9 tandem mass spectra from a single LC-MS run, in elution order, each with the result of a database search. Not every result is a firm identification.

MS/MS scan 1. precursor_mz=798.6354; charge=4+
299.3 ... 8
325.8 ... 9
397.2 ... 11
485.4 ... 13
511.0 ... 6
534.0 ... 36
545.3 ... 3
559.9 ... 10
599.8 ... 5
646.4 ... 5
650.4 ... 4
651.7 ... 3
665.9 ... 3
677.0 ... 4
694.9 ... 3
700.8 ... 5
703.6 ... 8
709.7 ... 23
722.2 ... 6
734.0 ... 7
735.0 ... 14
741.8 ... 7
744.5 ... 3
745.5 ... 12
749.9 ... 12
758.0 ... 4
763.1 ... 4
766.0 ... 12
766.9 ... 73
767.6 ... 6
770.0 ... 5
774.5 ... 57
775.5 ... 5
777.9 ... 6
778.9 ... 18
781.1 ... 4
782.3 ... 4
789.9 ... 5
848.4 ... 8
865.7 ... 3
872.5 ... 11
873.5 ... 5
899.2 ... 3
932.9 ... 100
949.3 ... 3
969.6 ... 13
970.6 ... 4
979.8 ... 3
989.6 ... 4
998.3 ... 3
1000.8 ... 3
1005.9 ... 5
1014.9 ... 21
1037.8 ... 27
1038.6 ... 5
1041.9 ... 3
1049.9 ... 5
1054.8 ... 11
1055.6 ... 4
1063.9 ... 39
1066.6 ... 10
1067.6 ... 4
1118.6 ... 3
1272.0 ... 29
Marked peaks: 397.2: b1, 485.4: y9²⁺, 511.0: b7-H3PO4²⁺, 534.0: y10²⁺, 545.3: y5, 646.4: y6, 650.4: b3, 709.7: b16³⁺, 763.1: y14²⁺, 774.5: parent-H3PO4⁴⁺, 872.5: y8, 873.5: y8+i, 932.9: y25³⁺, 949.3: b15-H3PO4²⁺, 969.6: y9, 970.6: y9+i, 998.3: b15²⁺, 1014.9: b16-H3PO4²⁺, 1037.8: y19²⁺, 1054.8: b16-H2O²⁺, 1063.9: b16²⁺, 1066.6: y10, 1067.6: y10+i, 1118.6: b7, 1272.0: y23²⁺
Likeliest peptide: [TMT6plex]-S[Phospho]PRPQQDPARPQEPTMPPPETPSEGR, probability 98%
Mods: a TMT 6/10/11-plex tag on the N-terminus and phosphorylation on S1 | Elemental formula: C129[13C]4H213N39[15N]O47PS | Measured neutral mass: 3190.512 Da

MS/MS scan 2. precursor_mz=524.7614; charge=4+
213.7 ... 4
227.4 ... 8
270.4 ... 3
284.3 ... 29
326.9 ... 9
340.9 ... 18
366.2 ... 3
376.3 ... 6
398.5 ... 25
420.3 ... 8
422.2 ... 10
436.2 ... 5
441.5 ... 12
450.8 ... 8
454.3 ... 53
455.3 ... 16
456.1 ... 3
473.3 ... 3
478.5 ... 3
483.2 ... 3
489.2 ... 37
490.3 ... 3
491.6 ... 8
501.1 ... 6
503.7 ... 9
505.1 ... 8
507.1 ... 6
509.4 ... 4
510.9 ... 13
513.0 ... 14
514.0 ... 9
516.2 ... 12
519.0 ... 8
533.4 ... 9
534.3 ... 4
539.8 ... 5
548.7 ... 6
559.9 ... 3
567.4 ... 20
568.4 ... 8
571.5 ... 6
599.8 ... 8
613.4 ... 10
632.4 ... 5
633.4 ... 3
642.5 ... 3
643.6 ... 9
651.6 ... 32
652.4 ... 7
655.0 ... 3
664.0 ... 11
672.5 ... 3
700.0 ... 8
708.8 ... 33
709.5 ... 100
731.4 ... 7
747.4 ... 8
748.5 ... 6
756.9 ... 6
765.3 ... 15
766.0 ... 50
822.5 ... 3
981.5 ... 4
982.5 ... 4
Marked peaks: 284.3: b3²⁺, 340.9: b4²⁺, 398.5: b5²⁺, 420.3: y4, 454.3: b2, 455.3: b2+i, 489.2: b10³⁺, 491.6: y9²⁺, 510.9: y13³⁺, 516.2: y5-NH3 or b11-H2O³⁺, 533.4: y5, 534.3: y5+i, 567.4: b3, 568.4: b3+i, 571.5: y10²⁺, 632.4: y6, 651.6: y11²⁺, 708.8: y12²⁺, 747.4: y7, 765.3: y13²⁺, 981.5: y9
Likeliest peptide: [TMT6plex]-SHLLN[Deamidated]C[Carbamidomethyl]C[Carbamidomethyl]PHDVLSGTR, probability 95%
Mods: a TMT 6/10/11-plex tag on the N-terminus, deamidation on N5, carbamidomethylation on C6 and carbamidomethylation on C7 | Elemental formula: C84[13C]4H143N26[15N]O28S2 | Measured neutral mass: 2095.016 Da

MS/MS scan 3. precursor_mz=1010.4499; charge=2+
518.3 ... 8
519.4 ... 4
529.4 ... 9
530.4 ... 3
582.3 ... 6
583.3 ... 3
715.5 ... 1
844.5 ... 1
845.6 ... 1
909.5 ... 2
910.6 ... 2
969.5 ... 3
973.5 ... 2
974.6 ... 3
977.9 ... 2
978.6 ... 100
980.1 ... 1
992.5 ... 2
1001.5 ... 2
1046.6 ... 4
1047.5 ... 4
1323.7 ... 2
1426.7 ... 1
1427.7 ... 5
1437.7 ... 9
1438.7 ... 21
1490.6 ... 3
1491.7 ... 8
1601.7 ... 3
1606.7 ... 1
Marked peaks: 529.4: b3, 530.4: b3+i, 582.3: y4, 583.3: y4+i, 715.5: b5, 844.5: b6, 973.5: y7, 1046.6: b8, 1437.7: b11, 1490.6: y12
Likeliest peptide: [TMT6plex]-ALDGEESDFEDYPM[Oxidation]R isolated at M+1, probability 80%
Measured neutral mass: 2018.885 Da (M+1 peak)

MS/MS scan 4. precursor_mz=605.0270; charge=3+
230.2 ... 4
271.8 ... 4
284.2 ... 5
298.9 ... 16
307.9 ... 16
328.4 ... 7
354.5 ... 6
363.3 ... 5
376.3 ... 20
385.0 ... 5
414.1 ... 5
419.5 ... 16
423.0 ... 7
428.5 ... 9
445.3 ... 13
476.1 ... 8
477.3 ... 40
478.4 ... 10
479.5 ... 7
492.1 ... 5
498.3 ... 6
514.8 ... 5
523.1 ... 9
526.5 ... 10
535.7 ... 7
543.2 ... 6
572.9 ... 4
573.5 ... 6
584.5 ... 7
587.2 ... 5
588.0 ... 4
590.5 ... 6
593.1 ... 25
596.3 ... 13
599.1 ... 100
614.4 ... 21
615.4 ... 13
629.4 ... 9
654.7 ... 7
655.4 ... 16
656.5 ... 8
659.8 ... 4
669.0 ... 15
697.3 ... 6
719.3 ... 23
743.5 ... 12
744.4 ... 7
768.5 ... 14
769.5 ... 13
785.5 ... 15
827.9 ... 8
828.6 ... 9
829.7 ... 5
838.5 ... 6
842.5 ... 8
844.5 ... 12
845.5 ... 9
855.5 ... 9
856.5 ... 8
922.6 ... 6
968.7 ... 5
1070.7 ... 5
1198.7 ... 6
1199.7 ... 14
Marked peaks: 307.9: y3²⁺, 376.3: y1, 419.5: b6-H2O²⁺, 428.5: b6²⁺, 445.3: b2, 477.3: y2, 478.4: y2+i, 523.1: y7²⁺, 526.5: b8-H2O²⁺, 596.3: y3-H2O, 599.1: parent-H2O³⁺, 614.4: y3, 655.4: b4, 656.5: b4+i, 719.3: b11²⁺, 743.5: y4, 744.4: y4+i, 768.5: b5, 838.5: b6-NH3, 844.5: y5, 855.5: b6, 968.7: b7, 1198.7: b9
Likeliest peptide: [TMT6plex]-SQPLISLTEHTK[TMT6plex] isolated at M+1, probability 99%
Mods: a TMT 6/10/11-plex tag on the N-terminus and a TMT 6/10/11-plex tag on K12 | Elemental formula: C75[13C]8H140N18[15N]2O24 | Measured neutral mass: 1812.059 Da (M+1 peak)

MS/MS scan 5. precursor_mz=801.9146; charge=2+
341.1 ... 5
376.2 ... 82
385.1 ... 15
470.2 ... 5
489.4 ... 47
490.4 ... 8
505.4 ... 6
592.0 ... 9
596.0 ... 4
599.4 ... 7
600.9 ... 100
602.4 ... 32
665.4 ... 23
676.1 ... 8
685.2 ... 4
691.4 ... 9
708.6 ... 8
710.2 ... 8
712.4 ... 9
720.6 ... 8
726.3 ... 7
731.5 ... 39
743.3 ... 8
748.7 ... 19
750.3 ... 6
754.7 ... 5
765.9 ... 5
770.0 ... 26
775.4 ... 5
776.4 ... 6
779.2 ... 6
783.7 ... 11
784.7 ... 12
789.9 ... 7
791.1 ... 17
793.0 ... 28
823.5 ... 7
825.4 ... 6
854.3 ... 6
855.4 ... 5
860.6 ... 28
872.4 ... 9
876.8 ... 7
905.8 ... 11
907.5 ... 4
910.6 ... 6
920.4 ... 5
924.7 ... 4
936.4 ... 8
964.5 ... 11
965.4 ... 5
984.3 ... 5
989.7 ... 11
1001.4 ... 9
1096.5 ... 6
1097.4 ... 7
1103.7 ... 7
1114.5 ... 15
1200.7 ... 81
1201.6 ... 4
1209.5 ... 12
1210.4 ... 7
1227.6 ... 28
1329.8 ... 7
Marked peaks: 376.2: y1, 385.1: b3-H2O, 489.4: y2, 490.4: y2+i, 592.0: y8-H2O²⁺, 600.9: y8²⁺, 602.4: y3, 665.4: y9²⁺, 726.3: b6-NH3, 731.5: y4, 743.3: b6, 793.0: parent-H2O²⁺, 854.3: b7-H2O, 860.6: y5, 872.4: b7, 984.3: b8-NH3, 989.7: y6, 1001.4: b8, 1096.5: b9-H2O, 1097.4: b9-NH3, 1103.7: y7, 1114.5: b9, 1200.7: y8, 1201.6: y8+i, 1209.5: b10-H2O, 1210.4: b10-H2O+i, 1227.6: b10, 1329.8: y9
Likeliest peptide: WSEPNEEELIK[TMT6plex], probability 99%
Mods: a TMT 6/10/11-plex tag on K11 | Elemental formula: C69[13C]4H112N15[15N]O24 | Measured neutral mass: 1601.815 Da

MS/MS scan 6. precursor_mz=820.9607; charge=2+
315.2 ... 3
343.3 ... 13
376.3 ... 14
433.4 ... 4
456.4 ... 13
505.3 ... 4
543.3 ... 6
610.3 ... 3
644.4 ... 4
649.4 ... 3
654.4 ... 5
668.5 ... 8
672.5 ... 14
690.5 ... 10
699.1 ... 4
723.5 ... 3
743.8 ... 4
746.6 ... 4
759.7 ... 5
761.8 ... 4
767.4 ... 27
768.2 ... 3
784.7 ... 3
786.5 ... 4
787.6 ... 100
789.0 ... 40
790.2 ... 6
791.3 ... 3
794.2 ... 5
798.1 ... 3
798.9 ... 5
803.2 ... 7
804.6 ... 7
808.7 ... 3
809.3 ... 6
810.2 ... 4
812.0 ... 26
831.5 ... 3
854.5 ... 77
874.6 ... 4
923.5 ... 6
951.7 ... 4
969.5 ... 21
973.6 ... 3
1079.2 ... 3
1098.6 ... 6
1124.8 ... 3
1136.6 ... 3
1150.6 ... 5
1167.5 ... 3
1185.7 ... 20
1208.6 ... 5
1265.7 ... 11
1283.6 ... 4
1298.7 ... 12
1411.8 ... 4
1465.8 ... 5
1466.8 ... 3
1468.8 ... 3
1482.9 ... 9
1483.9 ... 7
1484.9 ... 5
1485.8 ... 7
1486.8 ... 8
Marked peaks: 315.2: a1, 343.3: b1, 376.3: y1, 456.4: b2, 505.3: y2, 543.3: b3, 644.4: a4, 654.4: b4-H2O, 668.5: y3, 672.5: b4, 767.4: y4, 787.6: b5, 812.0: parent-H2O²⁺, 854.5: y5, 874.6: b6, 969.5: y6, 973.6: b7, 1098.6: y7, 1136.6: b8, 1167.5: y8-H2O, 1185.7: y8, 1265.7: b9, 1298.7: y9
Likeliest peptide: [TMT6plex]-LISEN[Deamidated]SVYEK[TMT6plex], probability 99%
Mods: a TMT 6/10/11-plex tag on the N-terminus, deamidation on N5 and a TMT 6/10/11-plex tag on K10 | Elemental formula: C68[13C]8H123N13[15N]2O24 | Measured neutral mass: 1639.907 Da

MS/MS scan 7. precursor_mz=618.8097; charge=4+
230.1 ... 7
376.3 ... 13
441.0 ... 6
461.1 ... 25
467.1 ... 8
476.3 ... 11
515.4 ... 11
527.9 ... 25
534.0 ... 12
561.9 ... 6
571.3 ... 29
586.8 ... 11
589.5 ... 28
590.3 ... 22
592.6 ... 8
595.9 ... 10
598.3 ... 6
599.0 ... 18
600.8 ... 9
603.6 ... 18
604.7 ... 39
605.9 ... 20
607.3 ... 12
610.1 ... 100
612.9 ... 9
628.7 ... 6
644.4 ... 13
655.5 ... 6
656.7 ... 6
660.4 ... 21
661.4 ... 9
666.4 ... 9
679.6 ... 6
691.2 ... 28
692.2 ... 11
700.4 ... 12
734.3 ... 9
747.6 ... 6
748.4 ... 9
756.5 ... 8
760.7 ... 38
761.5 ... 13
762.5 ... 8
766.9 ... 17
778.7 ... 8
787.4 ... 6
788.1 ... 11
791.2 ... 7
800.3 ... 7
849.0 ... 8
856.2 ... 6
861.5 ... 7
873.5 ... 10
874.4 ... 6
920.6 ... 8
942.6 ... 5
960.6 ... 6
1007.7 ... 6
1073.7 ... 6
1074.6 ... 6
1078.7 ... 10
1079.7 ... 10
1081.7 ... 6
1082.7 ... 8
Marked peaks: 476.3: y3, 515.4: b3, 534.0: y13³⁺, 589.5: y4, 604.7: b14³⁺, 610.1: y15³⁺, 644.4: b4, 660.4: y5, 661.4: y5+i, 666.4: b16³⁺, 679.6: b10²⁺, 756.5: y12²⁺, 761.5: y6, 787.4: b12²⁺, 856.2: b13²⁺, 873.5: b6, 874.4: b6+i, 960.6: b7, 1073.7: b8, 1082.7: b17-H2O²⁺
Likeliest peptide: [TMT6plex]-TALENDSLHFSEHTALWDR isolated at M+1, probability 99%
Mods: a TMT 6/10/11-plex tag on the N-terminus | Elemental formula: C106[13C]4H164N29[15N]O35 | Measured neutral mass: 2471.210 Da (M+1 peak)

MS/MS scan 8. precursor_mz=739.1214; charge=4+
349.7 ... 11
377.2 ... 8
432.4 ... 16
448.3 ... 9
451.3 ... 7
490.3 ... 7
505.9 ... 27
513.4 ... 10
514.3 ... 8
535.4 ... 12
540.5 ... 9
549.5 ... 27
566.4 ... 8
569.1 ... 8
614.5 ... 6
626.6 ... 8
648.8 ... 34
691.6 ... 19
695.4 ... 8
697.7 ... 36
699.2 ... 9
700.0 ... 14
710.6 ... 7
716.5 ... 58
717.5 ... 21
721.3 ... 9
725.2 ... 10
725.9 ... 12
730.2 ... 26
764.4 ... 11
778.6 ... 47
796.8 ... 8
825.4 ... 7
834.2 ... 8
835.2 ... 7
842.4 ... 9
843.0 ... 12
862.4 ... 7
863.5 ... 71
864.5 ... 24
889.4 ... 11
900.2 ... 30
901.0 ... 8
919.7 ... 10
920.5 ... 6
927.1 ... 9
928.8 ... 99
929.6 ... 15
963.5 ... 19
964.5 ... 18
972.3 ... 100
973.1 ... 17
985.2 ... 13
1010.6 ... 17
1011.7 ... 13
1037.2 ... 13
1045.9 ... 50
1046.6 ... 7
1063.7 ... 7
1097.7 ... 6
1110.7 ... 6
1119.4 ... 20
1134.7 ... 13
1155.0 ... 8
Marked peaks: 451.3: y3, 566.4: y4, 648.8: y15³⁺ or y8²⁺, 695.4: y5, 697.7: y16³⁺, 716.5: b5, 717.5: b5+i, 725.9: b12-H2O²⁺, 778.6: y11²⁺ or b13²⁺, 842.4: y12²⁺, 863.5: b6, 864.5: b6+i, 900.2: y13²⁺, 928.8: y14²⁺, 972.3: y15²⁺, 1010.6: b7, 1011.7: b7+i, 1045.9: y16²⁺, 1097.7: b8, 1119.4: y17²⁺
Likeliest peptide: [TMT6plex]-VQSTAFFSGDQASTDK[TMT6plex]EEDYIR isolated at M+1, probability 85%; or [TMT6plex]-VQSTAFFSGDQ[Deamidated]ASTDK[TMT6plex]EEDYIR, probability 15%
A deamidated peptide is hard to tell from a heavier isotope of the unmodified one.
Mods: a TMT 6/10/11-plex tag on the N-terminus and a TMT 6/10/11-plex tag on K16 | Elemental formula: C123[13C]8H200N30[15N]2O45 | Measured neutral mass: 2952.456 Da (M+1 peak)

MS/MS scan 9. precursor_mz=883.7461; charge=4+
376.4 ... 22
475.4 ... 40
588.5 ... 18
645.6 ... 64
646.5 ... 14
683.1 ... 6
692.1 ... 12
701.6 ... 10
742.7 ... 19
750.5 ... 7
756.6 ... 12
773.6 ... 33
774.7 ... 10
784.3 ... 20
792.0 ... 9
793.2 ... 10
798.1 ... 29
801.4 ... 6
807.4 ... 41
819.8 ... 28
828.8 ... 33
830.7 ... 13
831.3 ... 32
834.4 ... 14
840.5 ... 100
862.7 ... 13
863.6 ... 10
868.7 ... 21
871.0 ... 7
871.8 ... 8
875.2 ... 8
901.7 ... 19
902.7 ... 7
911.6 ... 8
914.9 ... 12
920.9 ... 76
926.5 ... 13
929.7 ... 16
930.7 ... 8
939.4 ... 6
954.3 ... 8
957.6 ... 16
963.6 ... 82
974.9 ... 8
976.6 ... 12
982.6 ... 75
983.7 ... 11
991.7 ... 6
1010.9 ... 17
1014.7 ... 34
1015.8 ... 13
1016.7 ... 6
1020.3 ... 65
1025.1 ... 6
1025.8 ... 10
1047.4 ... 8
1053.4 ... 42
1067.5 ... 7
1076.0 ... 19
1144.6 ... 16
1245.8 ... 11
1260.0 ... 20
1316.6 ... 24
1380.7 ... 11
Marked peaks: 376.4: y1, 475.4: y2 or b3, 588.5: y3 or b4, 645.6: y4, 646.5: y4+i, 692.1: b12²⁺, 701.6: b5, 742.7: b13²⁺, 756.6: y5-NH3, 773.6: y5, 774.7: y5+i, 793.2: b14²⁺, 807.4: b22³⁺, 819.8: b15-H2O²⁺, 828.8: b15²⁺, 840.5: b23³⁺, 868.7: y23³⁺, 901.7: y6, 902.7: y6+i, 911.6: b7-H2O, 920.9: b25³⁺, 929.7: b7, 930.7: b7+i, 939.4: y15²⁺, 963.6: b26³⁺, 974.9: y16²⁺, 982.6: y26³⁺ or b27³⁺, 1014.7: y7, 1015.8: y7+i, 1020.3: y27³⁺ or b28³⁺, 1025.1: y17²⁺, 1053.4: b29³⁺, 1076.0: y18²⁺, 1144.6: b10 or y19²⁺, 1245.8: b11, 1260.0: b23²⁺, 1316.6: b24²⁺, 1380.7: b25²⁺
Likeliest peptide: [TMT6plex]-STGLILDSGATHTTAIPVHD[Dehydrated]GYVLQQGIVK[TMT6plex], probability 70%; or [TMT6plex]-STGLILDSGATHTT[Dehydrated]AIPVHDGYVLQQGIVK[TMT6plex], probability 10%
The site of the modification is ambiguous.
Measured neutral mass: 3530.955 Da

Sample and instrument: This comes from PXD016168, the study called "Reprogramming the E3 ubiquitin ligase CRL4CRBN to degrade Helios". Organism(s): Homo sapiens. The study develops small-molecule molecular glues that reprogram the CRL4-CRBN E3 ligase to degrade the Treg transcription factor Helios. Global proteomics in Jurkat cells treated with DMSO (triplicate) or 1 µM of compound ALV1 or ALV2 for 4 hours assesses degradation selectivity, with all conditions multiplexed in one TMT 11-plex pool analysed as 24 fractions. Experimental condition: run type: fraction series; strain: Jurkat; material: cells; health: T-cell acute lymphoblastic leukemia cell line; time: 4 hours; tmt channels: vehicle (DMSO) x3, ALV1 1 µM, ALV2 1 µM; fraction: 11. Protease used: trypsin. MS instrument: Orbitrap Fusion Lumos | fragmentation: CID. Expect fragment mass errors of up to 0.5 m/z.